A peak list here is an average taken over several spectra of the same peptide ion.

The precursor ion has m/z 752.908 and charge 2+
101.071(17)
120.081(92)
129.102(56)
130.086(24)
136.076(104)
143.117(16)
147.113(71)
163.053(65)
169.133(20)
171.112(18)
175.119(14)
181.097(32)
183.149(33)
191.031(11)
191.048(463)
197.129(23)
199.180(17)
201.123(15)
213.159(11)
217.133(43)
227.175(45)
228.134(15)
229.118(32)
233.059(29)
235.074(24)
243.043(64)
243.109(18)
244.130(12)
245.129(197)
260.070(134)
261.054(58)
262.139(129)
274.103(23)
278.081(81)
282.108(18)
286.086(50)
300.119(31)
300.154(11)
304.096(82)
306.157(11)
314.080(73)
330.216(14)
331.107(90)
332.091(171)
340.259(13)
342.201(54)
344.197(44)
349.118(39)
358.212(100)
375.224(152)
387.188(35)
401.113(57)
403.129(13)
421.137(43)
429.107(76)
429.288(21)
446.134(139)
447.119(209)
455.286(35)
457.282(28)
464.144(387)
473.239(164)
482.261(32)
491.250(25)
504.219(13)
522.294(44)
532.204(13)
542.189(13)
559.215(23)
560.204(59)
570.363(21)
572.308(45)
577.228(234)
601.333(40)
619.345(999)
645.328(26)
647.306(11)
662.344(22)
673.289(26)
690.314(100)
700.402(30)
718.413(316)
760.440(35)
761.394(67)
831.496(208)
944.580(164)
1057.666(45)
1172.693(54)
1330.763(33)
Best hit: (+43.01)-MSADLLIVPFIDK
Conf.: high
Elemental formula: C69H113N15O20S | Share of listed intensity explained: 43% | Cleavages seen: 11 of 12 | Taxon: Escherichia coli | Residues whose order the peaks leave open: S2-A3
Annotated peaks: 619.35 y(5), 718.41 y(6), 831.50 y(7), 473.24 internal PFID, 944.58 y(8), 375.22 y(3), 262.14 y(2), 358.21 internal PFI, 120.08 F immonium, 147.11 y(1), 129.10 y(1)-H2O, 342.20 internal DLL, 1172.69 y(10), 1057.67 y(9), 344.20 internal VPF, 522.29 y(4), 601.33 y(5)-H2O, 387.19 internal SADL, 455.29 internal DLLI, 1330.76 y(12), 700.40 y(6)-H2O, 457.28 internal IVPF, 130.09 y(1)-NH3, 274.10 internal SAD, 340.26 internal LLI, 244.13 y(2)-H2O, 300.15 internal ADL

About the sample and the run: The sample is from Escherichia coli. The fragmentation method was HCD.